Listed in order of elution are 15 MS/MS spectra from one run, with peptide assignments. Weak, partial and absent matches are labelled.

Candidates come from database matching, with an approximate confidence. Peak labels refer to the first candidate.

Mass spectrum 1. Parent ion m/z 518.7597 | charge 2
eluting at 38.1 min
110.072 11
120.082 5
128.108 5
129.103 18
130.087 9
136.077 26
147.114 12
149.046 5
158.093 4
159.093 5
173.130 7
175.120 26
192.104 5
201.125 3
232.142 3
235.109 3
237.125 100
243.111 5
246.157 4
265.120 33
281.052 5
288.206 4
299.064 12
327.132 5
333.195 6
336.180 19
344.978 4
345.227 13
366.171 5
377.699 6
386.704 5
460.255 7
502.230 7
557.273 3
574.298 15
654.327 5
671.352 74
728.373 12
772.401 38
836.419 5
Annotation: 175.120 -> y1 +R; 246.157 -> y2 +A; 345.227 -> y3 +V; 460.255 -> y4 +D; 574.298 -> y5 +N; 671.352 -> y6 +P; 336.180 -> y6^2+; 772.401 -> y7 +T; 386.704 -> y7^2+; 265.120 -> b2 +TY; 366.171 -> b3 +T; 158.093 -> y1-NH3; 557.273 -> y5-NH3; 654.327 -> y6-NH3; 377.699 -> y7-H2O^2+; 237.125 -> a2; 327.132 -> internal-PND; 136.077 -> Imm-Y
Best candidate: TYTPNDVAR (prob. 0.99)
Monoisotopic mass: 1035.4985 Da
Bond coverage: 7 of 8
Order taken from the database: T1-Y2

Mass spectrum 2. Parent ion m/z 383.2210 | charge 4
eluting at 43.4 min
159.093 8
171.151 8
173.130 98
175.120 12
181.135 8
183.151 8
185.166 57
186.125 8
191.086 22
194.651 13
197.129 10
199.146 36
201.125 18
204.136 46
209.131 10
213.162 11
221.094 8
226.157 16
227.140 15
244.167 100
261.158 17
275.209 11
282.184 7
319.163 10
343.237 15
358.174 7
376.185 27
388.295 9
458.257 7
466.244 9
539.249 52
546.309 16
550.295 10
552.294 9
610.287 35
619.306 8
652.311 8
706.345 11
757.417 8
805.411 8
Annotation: 275.209 -> y2 +KK; 388.295 -> y3 +L; 194.651 -> y3^2+; 213.162 -> b2 +VI; 550.295 -> y9-H2O^2+; 282.184 -> b3-H2O; 185.166 -> a2
Best candidate: VISLENENKDLKK (prob. 0.90)
Monoisotopic mass: 1528.8461 Da
Bond coverage: 3 of 12
Order taken from the database: V1-I2, S3-D10

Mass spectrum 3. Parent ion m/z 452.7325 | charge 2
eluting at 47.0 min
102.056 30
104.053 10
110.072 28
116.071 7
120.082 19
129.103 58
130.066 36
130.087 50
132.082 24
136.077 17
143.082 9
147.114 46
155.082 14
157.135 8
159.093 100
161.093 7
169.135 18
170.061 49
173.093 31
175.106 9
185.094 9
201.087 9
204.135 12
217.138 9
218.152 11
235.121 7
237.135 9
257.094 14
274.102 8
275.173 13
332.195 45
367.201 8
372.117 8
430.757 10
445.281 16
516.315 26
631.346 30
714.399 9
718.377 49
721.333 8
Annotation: 147.114 -> y1 +K; 218.152 -> y2 +A; 275.173 -> y3 +G; 332.195 -> y4 +G; 445.281 -> y5 +I; 516.315 -> y6 +A; 631.346 -> y7 +D; 718.377 -> y8 +S; 129.103 -> y1-H2O; 130.087 -> y1-NH3; 159.093 -> Imm-W
Best candidate: WSDAIGGAK (prob. 0.99)
Monoisotopic mass: 903.4450 Da
Bond coverage: 8 of 8
Order taken from the database: none

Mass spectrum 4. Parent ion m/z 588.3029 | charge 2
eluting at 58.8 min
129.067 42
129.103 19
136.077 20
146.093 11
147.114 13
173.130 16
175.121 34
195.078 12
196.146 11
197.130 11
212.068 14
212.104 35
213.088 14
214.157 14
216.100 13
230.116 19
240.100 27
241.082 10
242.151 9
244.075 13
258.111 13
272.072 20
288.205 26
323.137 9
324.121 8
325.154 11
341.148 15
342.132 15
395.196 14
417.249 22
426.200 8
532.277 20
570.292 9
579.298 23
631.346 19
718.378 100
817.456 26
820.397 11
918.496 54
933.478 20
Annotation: 175.121 -> y1 +R; 288.205 -> y2 +L; 417.249 -> y3 +E; 532.277 -> y4 +D; 631.346 -> y5 +V; 718.378 -> y6 +S; 817.456 -> y7 +V; 918.496 -> y8 +T; 258.111 -> b2 +QE; 240.100 -> b2-H2O; 241.082 -> b2-NH3; 341.148 -> b3-H2O; 342.132 -> b3-NH3; 230.116 -> a2; 579.298 -> precursor-H2O^2+
Best candidate: QETVSVDELR (prob. 0.99)
Monoisotopic mass: 1174.5830 Da
Bond coverage: 8 of 9
Order taken from the database: Q1-E2

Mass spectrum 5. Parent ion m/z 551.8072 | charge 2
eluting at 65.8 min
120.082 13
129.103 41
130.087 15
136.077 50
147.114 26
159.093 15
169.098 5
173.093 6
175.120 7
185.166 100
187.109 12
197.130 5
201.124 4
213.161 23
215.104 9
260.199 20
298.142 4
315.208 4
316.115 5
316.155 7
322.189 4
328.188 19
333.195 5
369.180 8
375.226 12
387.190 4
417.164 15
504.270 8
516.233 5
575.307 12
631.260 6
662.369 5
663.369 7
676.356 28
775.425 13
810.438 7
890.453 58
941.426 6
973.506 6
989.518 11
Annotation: 147.114 -> y1 +K; 260.199 -> y2 +L; 375.226 -> y3 +D; 504.270 -> y4 +E; 575.307 -> y5 +A; 676.356 -> y6 +T; 775.425 -> y7 +V; 890.453 -> y8 +D; 989.518 -> y9 +V; 213.161 -> b2 +LV; 328.188 -> b3 +D; 129.103 -> y1-H2O; 130.087 -> y1-NH3; 185.166 -> a2; 173.093 -> internal-TA; 187.109 -> internal-VD-CO; 201.124 -> internal-VT; 215.104 -> internal-VD; 298.142 -> internal-DVT-H2O; 316.115 -> internal-AED; 316.155 -> internal-DVT; 387.190 -> internal-DVTA; 417.164 -> internal-TAED
Best candidate: LVDVTAEDLK (prob. 0.99)
Monoisotopic mass: 1101.5918 Da
Bond coverage: 9 of 9
Order taken from the database: none

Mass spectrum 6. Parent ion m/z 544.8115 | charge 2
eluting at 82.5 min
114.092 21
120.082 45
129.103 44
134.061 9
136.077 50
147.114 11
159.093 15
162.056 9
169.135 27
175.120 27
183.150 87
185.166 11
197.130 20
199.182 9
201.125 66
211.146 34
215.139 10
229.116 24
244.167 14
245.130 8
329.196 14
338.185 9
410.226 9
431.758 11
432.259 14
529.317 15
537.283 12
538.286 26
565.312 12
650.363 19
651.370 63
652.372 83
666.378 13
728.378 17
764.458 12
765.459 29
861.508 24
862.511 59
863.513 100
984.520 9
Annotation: 175.120 -> y1 +R; 537.283 -> y4 +QFS; 650.363 -> y5 +I; 229.116 -> b2 +VE; 201.125 -> a2; 120.082 -> Imm-F
Best candidate: VEPIIQFSR (prob. 0.98)
Monoisotopic mass: 1087.6026 Da
Bond coverage: 4 of 8
Order taken from the database: V1-E2, P3-I4, Q6-S8

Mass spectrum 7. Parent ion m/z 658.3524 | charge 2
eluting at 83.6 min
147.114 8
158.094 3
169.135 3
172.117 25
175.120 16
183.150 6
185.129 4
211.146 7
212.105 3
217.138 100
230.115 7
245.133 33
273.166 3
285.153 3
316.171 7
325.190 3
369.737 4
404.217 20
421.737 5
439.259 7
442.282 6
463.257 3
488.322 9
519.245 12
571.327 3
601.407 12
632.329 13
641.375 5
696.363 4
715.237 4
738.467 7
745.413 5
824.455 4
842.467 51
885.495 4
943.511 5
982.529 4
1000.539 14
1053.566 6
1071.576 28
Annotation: 147.114 -> y1 +K; 404.217 -> y4 +GAE; 519.245 -> y5 +D; 632.329 -> y6 +L; 745.413 -> y7 +L; 842.467 -> y8 +P; 421.737 -> y8^2+; 943.511 -> y9 +T; 1000.539 -> y10 +G; 1071.576 -> y11 +A; 245.133 -> b2 +ML; 316.171 -> b3 +A; 824.455 -> y8-H2O; 463.257 -> y9-H2O^2+; 982.529 -> y10-H2O; 1053.566 -> y11-H2O; 217.138 -> a2; 183.150 -> internal-PL-CO; 185.129 -> internal-LA; 211.146 -> internal-PL; 212.105 -> internal-AGT-H2O; 230.115 -> internal-AGT; 439.259 -> internal-PLLD
Best candidate: MLAGTPLLDGAEK (prob. 0.99)
Monoisotopic mass: 1314.6853 Da
Bond coverage: 9 of 12
Order taken from the database: M1-L2, G10-E12

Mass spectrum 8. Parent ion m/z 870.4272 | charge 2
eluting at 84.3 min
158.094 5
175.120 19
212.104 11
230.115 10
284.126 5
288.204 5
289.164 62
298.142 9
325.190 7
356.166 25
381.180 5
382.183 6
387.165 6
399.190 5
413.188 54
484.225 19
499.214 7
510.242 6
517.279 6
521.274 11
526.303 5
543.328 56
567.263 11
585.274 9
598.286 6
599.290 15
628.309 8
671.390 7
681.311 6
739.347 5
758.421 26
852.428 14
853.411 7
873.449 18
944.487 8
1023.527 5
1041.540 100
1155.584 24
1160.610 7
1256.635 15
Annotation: 175.120 -> y1 +R; 288.204 -> y2 +I; 543.328 -> y5 +PGT; 671.390 -> y6 +Q; 758.421 -> y7 +S; 873.449 -> y8 +D; 944.487 -> y9 +A; 1041.540 -> y10 +P; 521.274 -> y10^2+; 1155.584 -> y11 +N; 1256.635 -> y12 +T; 356.166 -> b3 +[Gln->pyro-Glu]-QML; 413.188 -> b4 +G; 484.225 -> b5 +A; 585.274 -> b6 +T; 158.094 -> y1-NH3; 526.303 -> y5-NH3; 1023.527 -> y10-H2O; 567.263 -> b6-H2O; 681.311 -> b7-H2O; 212.104 -> internal-NP; 230.115 -> internal-GAT; 284.126 -> internal-PAD
Best candidate: [Gln->pyro-Glu]-QMLGATNPADSQPGTIR (prob. 0.99)
Monoisotopic mass: 1738.8308 Da
Bond coverage: 12 of 16
Order taken from the database: Q1-L3, P13-T15

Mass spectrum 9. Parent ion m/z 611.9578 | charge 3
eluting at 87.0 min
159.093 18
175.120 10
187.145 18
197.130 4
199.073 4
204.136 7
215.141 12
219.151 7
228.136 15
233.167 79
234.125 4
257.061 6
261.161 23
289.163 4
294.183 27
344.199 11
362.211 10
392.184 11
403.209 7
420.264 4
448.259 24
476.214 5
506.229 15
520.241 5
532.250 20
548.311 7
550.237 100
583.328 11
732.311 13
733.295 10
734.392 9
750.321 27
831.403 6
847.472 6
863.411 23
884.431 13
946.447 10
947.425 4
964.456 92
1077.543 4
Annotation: 204.136 -> y2 +GK; 548.311 -> y5 +TKD; 734.392 -> y6 +W; 847.472 -> y7 +L; 199.073 -> b2-NH3; 159.093 -> Imm-W
Best candidate: NTM[Oxidation]DFAYQLWTKDGK (prob. 0.90)
Monoisotopic mass: 1832.8403 Da
Bond coverage: 4 of 14
Order taken from the database: N1-Q8, T11-D13, G14-K15

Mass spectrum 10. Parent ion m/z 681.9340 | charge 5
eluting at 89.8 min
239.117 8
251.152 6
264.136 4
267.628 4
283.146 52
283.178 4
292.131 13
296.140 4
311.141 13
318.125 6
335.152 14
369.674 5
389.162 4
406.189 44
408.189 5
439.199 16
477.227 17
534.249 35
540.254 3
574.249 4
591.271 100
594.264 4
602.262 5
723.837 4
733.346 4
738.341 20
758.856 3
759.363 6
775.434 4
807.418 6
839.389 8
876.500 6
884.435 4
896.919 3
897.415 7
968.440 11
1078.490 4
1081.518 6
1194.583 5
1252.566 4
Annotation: 335.152 -> y2 +C[Carbamidomethyl]R; 406.189 -> y3 +A; 477.227 -> y4 +A; 239.117 -> y4^2+; 534.249 -> y5 +G; 267.628 -> y5^2+; 591.271 -> y6 +G; 296.140 -> y6^2+; 738.341 -> y7 +F; 369.674 -> y7^2+; 839.389 -> y8 +T; 968.440 -> y9 +E; 1081.518 -> y10 +I; 807.418 -> y15^2+; 311.141 -> b2 +FY; 439.199 -> b3 +Q; 602.262 -> b4 +Y; 758.856 -> b13^2+; 896.919 -> b15^2+ +FE; 318.125 -> y2-NH3; 389.162 -> y3-NH3; 574.249 -> y6-NH3; 283.146 -> a2; 251.152 -> internal-IH; 264.136 -> internal-YQ-CO; 283.178 -> internal-PGK; 292.131 -> internal-YQ; 759.363 -> b13^2+ iso1; 897.415 -> b15^2+ iso1
Best candidate: FYQYIHDQVGHGAFEPGKHLIETFGGAAC[Carbamidomethyl]R (prob. 0.99)
Monoisotopic mass: 3404.6149 Da
Bond coverage: 14 of 29
Order taken from the database: F1-Y2, I5-A13, F14-E15, P16-L20, C29-R30

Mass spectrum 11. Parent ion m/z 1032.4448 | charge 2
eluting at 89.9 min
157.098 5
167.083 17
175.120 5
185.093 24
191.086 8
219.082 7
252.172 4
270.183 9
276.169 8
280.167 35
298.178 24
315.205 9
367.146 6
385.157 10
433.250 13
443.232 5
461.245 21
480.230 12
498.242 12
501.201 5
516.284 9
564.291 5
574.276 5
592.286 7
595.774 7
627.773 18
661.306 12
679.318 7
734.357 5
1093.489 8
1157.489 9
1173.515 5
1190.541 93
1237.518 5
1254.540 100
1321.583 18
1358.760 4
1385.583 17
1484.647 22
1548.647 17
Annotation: 175.120 -> y1 +R; 276.169 -> y2 +T; 1157.489 -> y9; 1254.540 -> y10 +P; 627.773 -> y10^2+; 1385.583 -> y11 +M; 1548.647 -> y12 +Y; 219.082 -> b2 +SM; 679.318 -> b6; 1093.489 -> y9-CH4SO; 1190.541 -> y10-CH4SO; 1237.518 -> y10-NH3; 595.774 -> y10-CH4SO^2+; 1321.583 -> y11-CH4SO; 1484.647 -> y12-CH4SO; 385.157 -> b4-H2O; 498.242 -> b5-H2O; 661.306 -> b6-H2O; 191.086 -> a2; 280.167 -> internal-PSI-H2O; 298.178 -> internal-PSI; 461.245 -> internal-PSIY; 592.286 -> internal-PSIYM
Best candidate: SMPSIYMPPEEM[Oxidation]YSETR (prob. 0.90)
Monoisotopic mass: 2062.8686 Da
Bond coverage: 7 of 16
Order taken from the database: S1-M2, P3-I5, P9-E15

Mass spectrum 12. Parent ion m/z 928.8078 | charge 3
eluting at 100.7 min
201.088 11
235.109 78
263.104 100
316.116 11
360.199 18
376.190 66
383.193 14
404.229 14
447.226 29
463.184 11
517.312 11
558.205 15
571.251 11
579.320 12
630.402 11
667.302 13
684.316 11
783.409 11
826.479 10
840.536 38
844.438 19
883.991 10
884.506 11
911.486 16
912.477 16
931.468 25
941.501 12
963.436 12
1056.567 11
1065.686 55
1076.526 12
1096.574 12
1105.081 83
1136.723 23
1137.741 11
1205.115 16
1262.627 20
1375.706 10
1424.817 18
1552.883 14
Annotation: 404.229 -> y4; 517.312 -> y5 +L; 630.402 -> y6 +L; 840.536 -> y8 +PI; 1065.686 -> y10 +PK; 1136.723 -> y11 +A; 1424.817 -> y13 +C[Carbamidomethyl]Q; 1552.883 -> y14 +Q; 826.479 -> y15^2+ +V; 883.991 -> y16^2+ +D; 941.501 -> y17^2+ +D; 1105.081 -> y20^2+ +PTE; 1205.115 -> y22^2+ +AE; 263.104 -> b2 +DF; 376.190 -> b3 +I; 447.226 -> b4 +A; 1096.574 -> y20-NH3^2+; 235.109 -> a2; 201.088 -> internal-AE; 558.205 -> internal-PTEDD
Best candidate: DFIAEPTEDDVQC[Carbamidomethyl]QAPKPILLATGR (prob. 0.99)
Monoisotopic mass: 2783.3800 Da
Bond coverage: 15 of 24
Order taken from the database: D1-F2, P6-E8, C13-Q14, P16-K17, P18-I19, A22-R25

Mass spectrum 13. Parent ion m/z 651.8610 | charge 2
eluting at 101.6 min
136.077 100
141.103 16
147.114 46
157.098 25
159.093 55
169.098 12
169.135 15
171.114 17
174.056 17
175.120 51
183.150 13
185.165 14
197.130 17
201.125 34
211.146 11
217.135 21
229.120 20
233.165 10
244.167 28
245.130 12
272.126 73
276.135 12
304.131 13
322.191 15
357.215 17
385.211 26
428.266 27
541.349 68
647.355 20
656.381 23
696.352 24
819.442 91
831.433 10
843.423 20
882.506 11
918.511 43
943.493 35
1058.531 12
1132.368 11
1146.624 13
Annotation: 175.120 -> y1 +R; 428.266 -> y4 +PVG; 541.349 -> y5 +L; 656.381 -> y6 +D; 819.442 -> y7 +Y; 918.511 -> y8 +V; 1146.624 -> y10 +DL; 157.098 -> b2 +GV; 272.126 -> b3 +D; 385.211 -> b4 +L; 357.215 -> a4; 169.135 -> internal-PV-CO; 183.150 -> internal-LP-CO; 197.130 -> internal-PV; 201.125 -> internal-DL-CO; 211.146 -> internal-LP; 229.120 -> internal-DL; 136.077 -> Imm-Y
Best candidate: GVDLVYDLPVGR (prob. 0.99)
Monoisotopic mass: 1301.6980 Da
Bond coverage: 8 of 11
Order taken from the database: G1-V2, P9-G11

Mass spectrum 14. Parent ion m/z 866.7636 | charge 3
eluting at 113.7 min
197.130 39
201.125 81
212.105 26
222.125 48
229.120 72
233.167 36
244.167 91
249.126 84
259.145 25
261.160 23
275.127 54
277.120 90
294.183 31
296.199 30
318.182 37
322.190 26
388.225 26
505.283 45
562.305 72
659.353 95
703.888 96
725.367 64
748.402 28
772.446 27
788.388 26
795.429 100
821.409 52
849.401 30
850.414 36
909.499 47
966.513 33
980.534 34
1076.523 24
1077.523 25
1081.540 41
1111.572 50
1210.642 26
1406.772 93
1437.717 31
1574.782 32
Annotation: 294.183 -> y2 +FK; 505.283 -> y4 +PN; 562.305 -> y5 +G; 725.367 -> y6 +Y; 966.513 -> y8 +LQ; 1081.540 -> y9 +D; 1437.717 -> y12 +NEI; 1574.782 -> y13 +H; 1076.523 -> y18^2+; 318.182 -> b3 +GIF
Best candidate: GIFEFTDTIHNEIDLQYGPNFK (prob. 0.90)
Monoisotopic mass: 2597.2438 Da
Bond coverage: 10 of 21
Order taken from the database: G1-F3, F5-I9, N11-I13, L15-Q16, P19-N20, F21-K22

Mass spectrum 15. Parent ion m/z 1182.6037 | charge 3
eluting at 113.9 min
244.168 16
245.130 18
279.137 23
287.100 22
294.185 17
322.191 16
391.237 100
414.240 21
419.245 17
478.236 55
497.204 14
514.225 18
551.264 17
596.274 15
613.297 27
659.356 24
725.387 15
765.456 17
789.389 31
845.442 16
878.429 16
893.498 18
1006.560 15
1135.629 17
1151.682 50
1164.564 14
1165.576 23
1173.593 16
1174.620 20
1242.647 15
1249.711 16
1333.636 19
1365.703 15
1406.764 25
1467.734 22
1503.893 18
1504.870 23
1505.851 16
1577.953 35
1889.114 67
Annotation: 294.185 -> y2 +FK; 391.237 -> y3 +P; 893.498 -> y7; 1006.560 -> y8 +L; 1503.893 -> y13; 514.225 -> b5; 613.297 -> b6 +V; 497.204 -> b5-NH3; 596.274 -> b6-NH3; 287.100 -> internal-DGN
Best candidate: NIDGNVGFMDTLSNQYSSVGVVNKLQFNIPFK (prob. 0.60) or something unlisted (prob. 0.40)

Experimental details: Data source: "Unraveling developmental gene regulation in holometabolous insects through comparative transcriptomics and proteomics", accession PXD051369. Derived from Bombyx mori. The sample: material: whole animal; time: egg, freshly laid (white); stage: egg. The digesting enzyme was trypsin. Precursors were fragmented using HCD; instrument: Orbitrap Exploris 480.